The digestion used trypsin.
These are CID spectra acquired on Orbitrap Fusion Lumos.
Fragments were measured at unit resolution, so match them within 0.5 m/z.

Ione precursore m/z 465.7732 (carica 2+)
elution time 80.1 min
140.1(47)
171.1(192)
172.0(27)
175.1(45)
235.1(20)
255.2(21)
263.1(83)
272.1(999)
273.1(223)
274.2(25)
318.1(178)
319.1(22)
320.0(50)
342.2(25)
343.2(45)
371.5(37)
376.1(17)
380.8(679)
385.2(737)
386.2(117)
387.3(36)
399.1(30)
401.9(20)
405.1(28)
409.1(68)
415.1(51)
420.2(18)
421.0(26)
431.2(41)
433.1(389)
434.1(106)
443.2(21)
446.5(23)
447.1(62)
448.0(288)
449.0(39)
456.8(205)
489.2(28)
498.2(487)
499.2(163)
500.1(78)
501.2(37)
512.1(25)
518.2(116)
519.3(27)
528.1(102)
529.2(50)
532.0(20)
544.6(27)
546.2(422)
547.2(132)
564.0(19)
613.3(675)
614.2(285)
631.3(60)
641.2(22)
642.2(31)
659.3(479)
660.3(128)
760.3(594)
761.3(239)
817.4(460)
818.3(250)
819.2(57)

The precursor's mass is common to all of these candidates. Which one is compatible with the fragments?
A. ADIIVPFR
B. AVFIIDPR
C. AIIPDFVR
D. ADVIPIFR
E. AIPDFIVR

B.

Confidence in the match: high, 85%
Competing matches: AVFIDIPR (very low, 15%)
Ions assigned (best match): b2+ at 171.1; y1+ at 175.1; y2-NH3+ at 255.2; y2+ at 272.1; b3+ at 318.1; y6++ at 380.8; b4+ at 431.2; parent-H2O++ at 456.8; y5+ at 613.3; y5+ isotope at 614.2; a6+ at 631.3; b6-H2O+ at 641.2; b6+ at 659.3; b6+ isotope at 660.3; y6+ at 760.3; y6+ isotope at 761.3